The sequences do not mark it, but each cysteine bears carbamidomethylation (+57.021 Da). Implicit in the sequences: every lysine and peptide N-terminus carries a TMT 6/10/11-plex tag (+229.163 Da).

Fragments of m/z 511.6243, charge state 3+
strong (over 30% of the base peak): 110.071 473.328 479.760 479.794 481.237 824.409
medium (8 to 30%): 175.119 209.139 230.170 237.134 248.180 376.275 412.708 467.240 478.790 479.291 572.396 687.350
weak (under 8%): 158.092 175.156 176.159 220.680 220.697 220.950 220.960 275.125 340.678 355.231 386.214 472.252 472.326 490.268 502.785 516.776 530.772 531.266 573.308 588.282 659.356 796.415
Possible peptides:
1) DGEGVHHVPK, very strong, 99%
PTMs: only the fixed ones
Chemical formula: C62[13C]8H111N17[15N]2O19
Monoisotopic mass: 1531.8513 Da
Precursor mass error: -0.1 ppm
Cleavages seen: 6 of 9
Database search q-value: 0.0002
Organism: Oceanidesulfovibrio marinus
Observed mass: 1531.851 Da
Order taken from the database: D1-G4
Labelled peaks: [(473.328, "y2"), (110.071, "Imm-H"), (824.409, "b6"), (481.237, "b7^2"), (687.350, "b5"), (230.170, "whole tag"), (376.275, "y1"), (209.139, "int(VH-28)"), (412.708, "b6^2"), (572.396, "y3"), (237.134, "int(VH)"), (588.282, "b4"), (530.772, "b8^2"), (659.356, "a5"), (796.415, "a6"), (355.231, "y4^2"), (275.125, "int(HH)")]

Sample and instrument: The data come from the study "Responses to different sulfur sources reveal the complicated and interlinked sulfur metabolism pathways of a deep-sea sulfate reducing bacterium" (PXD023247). The sample under study is from Oceanidesulfovibrio marinus. Experimental condition: run type: fraction series; strain: CS1; material: cells. Proteolytic enzyme: trypsin. Mass spectrometer Q Exactive Plus, fragmentation HCD.